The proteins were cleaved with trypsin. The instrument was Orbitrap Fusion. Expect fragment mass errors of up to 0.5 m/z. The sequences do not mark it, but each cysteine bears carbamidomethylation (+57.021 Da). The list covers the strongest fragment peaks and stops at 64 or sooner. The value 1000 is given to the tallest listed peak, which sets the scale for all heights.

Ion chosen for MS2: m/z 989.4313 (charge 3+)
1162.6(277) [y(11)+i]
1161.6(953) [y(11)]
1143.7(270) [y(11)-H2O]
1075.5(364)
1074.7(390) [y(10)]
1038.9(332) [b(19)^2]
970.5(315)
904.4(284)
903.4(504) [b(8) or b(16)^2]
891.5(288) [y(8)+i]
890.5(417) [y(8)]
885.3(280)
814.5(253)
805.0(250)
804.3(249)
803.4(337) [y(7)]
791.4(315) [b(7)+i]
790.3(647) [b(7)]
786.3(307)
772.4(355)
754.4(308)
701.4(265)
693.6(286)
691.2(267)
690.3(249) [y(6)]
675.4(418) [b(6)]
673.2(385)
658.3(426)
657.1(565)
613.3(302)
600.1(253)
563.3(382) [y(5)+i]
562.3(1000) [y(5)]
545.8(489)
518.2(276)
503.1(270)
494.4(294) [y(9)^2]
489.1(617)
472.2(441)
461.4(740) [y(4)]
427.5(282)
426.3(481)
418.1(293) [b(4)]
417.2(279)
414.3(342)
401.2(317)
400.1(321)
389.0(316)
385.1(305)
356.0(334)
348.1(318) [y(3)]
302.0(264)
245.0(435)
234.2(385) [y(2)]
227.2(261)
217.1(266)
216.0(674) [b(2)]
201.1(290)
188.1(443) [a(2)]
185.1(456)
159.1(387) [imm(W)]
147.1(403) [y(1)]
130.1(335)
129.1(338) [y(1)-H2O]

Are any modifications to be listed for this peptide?
No, nothing to report.

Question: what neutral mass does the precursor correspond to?
2965.272 Da, calculated as (m/z − 1.00728) × 3.

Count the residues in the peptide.
27 residues.

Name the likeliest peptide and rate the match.
NTSDAWDIGDDEEEDLSSPSLQTLNSK
P(correct): 90%

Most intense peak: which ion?
That peak, m/z 562.3, is y(5): the last 5 residues (TLNSK), charge 1+.